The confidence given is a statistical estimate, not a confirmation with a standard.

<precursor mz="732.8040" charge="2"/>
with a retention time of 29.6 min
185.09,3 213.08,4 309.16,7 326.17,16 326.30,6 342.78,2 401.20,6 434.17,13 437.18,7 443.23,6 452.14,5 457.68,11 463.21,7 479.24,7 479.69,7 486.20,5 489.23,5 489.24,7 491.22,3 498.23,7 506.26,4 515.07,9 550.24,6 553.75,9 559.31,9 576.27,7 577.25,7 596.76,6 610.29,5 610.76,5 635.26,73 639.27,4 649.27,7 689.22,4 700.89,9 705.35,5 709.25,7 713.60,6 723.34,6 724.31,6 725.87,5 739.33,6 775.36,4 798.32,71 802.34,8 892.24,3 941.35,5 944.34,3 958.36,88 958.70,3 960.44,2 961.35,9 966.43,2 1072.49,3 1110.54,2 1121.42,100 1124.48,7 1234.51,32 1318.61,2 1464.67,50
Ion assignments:
635.26 → y5
798.32 → y6 +Y
958.36 → y7 +C[Carbamidomethyl]
479.69 → y7(2+)
1121.42 → y8 +Y
1234.51 → y9 +I
941.35 → y7-NH3
326.17 → b3-H2O
489.23 → b4-H2O
649.27 → b5-H2O
437.18 → int(IYC[Carbamidomethyl])
Rank 1: ETIYC[Carbamidomethyl]YSDEER (0.99)
Bonds covered: 5 of 10 | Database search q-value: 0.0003 | From protein: DNA topoisomerase (ATP-hydrolyzing) (SAMN05444388_105218, A0A1M5P320) | Protein's organism: Flavobacterium johnsoniae | Order not fixed by the main ion series: E1-T2, S7-R11

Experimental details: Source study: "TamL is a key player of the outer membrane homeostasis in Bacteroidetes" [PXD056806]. The sample is from Flavobacterium johnsoniae. Recorded for this sample: medium: CYE medium. Proteolysis: trypsin. The measurements were made on timsTOF Pro.